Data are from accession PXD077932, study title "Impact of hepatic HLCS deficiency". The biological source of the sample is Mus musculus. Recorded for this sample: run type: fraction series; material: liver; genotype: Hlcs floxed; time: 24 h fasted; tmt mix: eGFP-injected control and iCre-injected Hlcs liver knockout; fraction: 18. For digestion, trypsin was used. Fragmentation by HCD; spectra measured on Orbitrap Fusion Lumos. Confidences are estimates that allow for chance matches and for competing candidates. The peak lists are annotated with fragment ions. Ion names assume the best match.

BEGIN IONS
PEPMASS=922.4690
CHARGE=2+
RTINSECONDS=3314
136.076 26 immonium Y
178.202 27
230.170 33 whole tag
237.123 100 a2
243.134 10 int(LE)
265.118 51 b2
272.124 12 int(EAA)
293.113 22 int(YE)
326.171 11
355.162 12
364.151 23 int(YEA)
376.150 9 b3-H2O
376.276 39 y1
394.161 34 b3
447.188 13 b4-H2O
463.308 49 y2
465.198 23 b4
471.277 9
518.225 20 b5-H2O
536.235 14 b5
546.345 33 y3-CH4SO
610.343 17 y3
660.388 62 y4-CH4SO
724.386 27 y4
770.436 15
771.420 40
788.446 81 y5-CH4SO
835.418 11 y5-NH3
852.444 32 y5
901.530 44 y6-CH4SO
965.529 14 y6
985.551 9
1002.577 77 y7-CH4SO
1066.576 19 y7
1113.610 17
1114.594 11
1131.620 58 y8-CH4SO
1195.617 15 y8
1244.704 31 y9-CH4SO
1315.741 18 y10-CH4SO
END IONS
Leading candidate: TYEAALETIQNM[Oxidation]SK[TMT6plex] [firm]
PTMs: oxidation on M12 and a TMT 6/10/11-plex tag on K14; Calculated monoisotopic mass: 1842.9236 Da; Mass error: -0.1 ppm; Backbone bonds with an ion: 12 of 13; Species: Mus musculus; Precursor neutral mass: 1842.923 Da